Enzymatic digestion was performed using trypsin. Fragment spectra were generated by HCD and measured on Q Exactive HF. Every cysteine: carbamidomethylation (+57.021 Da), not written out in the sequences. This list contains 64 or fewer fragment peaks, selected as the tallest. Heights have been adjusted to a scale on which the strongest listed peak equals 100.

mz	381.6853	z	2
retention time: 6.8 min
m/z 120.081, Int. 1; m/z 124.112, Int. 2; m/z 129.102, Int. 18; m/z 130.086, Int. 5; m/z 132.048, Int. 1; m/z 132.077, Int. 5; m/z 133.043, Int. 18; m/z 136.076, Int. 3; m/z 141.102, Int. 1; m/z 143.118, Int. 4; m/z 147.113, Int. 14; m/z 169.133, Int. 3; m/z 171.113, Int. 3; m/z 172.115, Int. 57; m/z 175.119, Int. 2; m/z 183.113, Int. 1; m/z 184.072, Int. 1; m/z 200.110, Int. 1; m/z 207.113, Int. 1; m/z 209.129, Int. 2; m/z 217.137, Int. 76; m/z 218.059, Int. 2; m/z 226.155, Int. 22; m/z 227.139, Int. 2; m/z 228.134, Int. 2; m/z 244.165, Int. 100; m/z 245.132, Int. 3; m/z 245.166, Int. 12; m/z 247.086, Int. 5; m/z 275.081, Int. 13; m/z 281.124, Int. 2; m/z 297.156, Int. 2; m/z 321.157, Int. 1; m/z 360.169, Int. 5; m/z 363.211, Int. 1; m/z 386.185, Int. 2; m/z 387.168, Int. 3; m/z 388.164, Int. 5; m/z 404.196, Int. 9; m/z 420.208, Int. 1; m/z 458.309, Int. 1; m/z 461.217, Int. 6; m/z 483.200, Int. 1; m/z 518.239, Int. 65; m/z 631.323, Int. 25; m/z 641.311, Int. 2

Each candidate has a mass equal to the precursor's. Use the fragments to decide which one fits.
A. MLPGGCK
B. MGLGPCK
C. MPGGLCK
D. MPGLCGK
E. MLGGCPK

Candidate E, MLGGCPK. The number of matched b and y ions is 4 for A, 4 for B, 2 for C, 2 for D and 7 for E.

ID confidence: 99%
Ions assigned: 129.102 -> y1-H2O | 130.086 -> y1-NH3 | 133.043 -> Imm-C(cam) | 143.118 -> internal LG-CO | 147.113 -> y1 | 171.113 -> internal LG | 217.137 -> a2 | 218.059 -> internal GC | 226.155 -> y2-H2O | 227.139 -> y2-NH3 | 228.134 -> internal LGG | 244.165 -> y2 | 245.132 -> b2 | 275.081 -> internal GGC | 386.185 -> y3-H2O | 387.168 -> y3-NH3 | 388.164 -> internal LGGC | 404.196 -> y3 | 461.217 -> y4 | 518.239 -> y5 | 631.323 -> y6